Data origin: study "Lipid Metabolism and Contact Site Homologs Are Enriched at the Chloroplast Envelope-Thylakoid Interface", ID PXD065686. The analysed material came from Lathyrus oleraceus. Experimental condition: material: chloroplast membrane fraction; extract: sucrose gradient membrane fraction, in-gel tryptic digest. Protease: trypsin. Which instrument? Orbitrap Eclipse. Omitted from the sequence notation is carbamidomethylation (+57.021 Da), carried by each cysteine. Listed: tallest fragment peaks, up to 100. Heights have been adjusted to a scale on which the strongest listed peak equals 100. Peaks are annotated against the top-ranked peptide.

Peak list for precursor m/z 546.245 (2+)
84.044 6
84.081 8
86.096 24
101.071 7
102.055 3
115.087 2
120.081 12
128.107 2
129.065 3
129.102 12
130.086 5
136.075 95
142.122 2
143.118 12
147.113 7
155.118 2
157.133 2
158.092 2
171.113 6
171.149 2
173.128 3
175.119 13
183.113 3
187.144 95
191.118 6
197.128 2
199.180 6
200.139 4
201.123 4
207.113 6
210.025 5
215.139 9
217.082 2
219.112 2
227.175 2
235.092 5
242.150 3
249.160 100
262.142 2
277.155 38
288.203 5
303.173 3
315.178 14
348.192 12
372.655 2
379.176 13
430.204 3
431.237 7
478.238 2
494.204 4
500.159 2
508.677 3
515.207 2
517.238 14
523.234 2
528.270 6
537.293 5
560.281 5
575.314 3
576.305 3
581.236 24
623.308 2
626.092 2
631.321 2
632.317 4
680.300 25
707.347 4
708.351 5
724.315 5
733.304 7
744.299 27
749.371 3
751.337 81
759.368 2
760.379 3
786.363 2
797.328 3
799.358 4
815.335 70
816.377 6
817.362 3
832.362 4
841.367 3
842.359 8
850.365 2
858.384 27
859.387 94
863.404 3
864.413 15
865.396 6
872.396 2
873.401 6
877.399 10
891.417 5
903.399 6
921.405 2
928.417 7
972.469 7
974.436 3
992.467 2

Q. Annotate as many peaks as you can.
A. 175.119 [y1]; 379.176 [y3]; 494.204 [y4]; 581.236 [y5]; 744.299 [y6]; 372.655 [y6 2+]; 815.335 [y7]; 928.417 [y8]; 277.155 [b2]; 348.192 [b3]; 158.092 [y1-NH3]; 315.178 [y3-CH4SO]; 430.204 [y4-CH4SO]; 517.238 [y5-CH4SO]; 680.300 [y6-CH4SO]; 751.337 [y7-CH4SO]; 797.328 [y7-H2O]; 249.160 [a2]; 86.096 [imm. L/I]; 136.075 [imm. Y]

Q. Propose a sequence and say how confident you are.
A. {"YLAYSDGM(ox)R": 0.99}

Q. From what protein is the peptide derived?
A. Bifunctional nuclease 1 (KIW84_050521, A0A9D5ACI1, Pisum sativum), residues 241 to 249.

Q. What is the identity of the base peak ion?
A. The annotation at m/z 249.160 is a2, which stands for the first 2 residues (YL), charge 1+, minus CO.

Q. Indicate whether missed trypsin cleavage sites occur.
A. No site was missed.